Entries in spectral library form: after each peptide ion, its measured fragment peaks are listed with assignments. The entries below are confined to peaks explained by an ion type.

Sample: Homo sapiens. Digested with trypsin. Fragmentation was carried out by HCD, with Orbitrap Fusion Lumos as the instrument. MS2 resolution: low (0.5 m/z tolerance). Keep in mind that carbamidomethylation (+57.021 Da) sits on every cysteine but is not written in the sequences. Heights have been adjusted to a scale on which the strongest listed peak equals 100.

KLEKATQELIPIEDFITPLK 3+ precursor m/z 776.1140
242.15	16	b2
260.12	17	y2
340.15	28	y3-NH3
353.16	24	b3-H2O
357.23	78	y3
371.26	26	b3
458.14	61	y4
464.96	23	b8^2
498.90	29	b13^3
499.28	34	b4
521.20	34	b9^2
571.34	14	y5
586.77	19	y10^2
671.42	29	b6
816.43	18	y7-NH3
833.46	17	y7
928.59	16	b8
962.47	54	y8
963.52	28	y8+i
1041.51	31	b9
1075.46	20	y9
1154.56	34	b10
1155.70	28	b10+i
1172.66	100	y10
Match confidence: 99%